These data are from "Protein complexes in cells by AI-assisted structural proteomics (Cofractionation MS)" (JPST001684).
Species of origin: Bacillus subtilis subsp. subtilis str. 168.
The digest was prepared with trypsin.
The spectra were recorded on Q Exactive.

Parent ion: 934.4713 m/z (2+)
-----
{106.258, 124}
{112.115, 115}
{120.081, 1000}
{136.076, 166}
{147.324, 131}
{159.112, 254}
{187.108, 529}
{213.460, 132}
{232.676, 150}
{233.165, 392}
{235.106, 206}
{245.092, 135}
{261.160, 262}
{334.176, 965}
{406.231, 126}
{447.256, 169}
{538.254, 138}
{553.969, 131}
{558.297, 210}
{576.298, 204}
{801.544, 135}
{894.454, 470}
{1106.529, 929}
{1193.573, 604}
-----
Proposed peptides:
- SVFIEVSPDPDIYTTGK - 99%
Modified residues: none | Intensity explained: 82% | Bonds covered: 8 of 16 | From protein: Uncharacterized ABC transporter substrate-binding lipoprotein YvrC (yvrC, O34805) | Species: Bacillus subtilis | Precursor neutral mass: 1866.928 Da | Order not fixed by the main ion series: S1-V2, P8-D9, P10-Y13, T14-K17
Interpreted peaks: {"406.231": "y4", "894.454": "y8", "1106.529": "y10", "1193.573": "y11", "187.108": "b2", "334.176": "b3", "447.256": "b4", "576.298": "b5", "558.297": "b5-H2O", "159.112": "a2", "233.165": "internal FI-CO", "261.160": "internal FI", "120.081": "immonium F", "136.076": "immonium Y"}